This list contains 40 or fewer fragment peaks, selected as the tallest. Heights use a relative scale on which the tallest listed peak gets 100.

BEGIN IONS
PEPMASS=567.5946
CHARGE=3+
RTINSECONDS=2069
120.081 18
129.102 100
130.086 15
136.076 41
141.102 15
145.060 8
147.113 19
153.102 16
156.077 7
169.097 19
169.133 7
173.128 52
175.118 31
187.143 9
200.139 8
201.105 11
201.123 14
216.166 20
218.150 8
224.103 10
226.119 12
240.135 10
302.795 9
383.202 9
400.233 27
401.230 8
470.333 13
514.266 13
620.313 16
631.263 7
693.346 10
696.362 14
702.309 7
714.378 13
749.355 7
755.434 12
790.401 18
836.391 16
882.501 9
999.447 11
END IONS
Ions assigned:
175.118,y1 +R
400.233,y4 +PGA
620.313,y6 +GY
749.355,y7 +E
836.391,y8 +S
999.447,y9 +Y
145.060,b2 +GS
383.202,y4-NH3
224.103,b3-H2O
226.119,int. PGA
136.076,Y immonium
Top candidate: GSPMSNKYSEGYPGAR [good]
PTMs: none | Chemical formula: C72H109N21O25S | Error: -0.3 ppm | Matched intensity: 28% | Bond coverage: 7 of 15 | Peptide ends: one end was not made by the enzyme

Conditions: Sample details: material: conidial surface peptides (trypsin shaving); medium: potato dextrose agar. Enzyme: trypsin. MS/MS acquired on Q Exactive HF.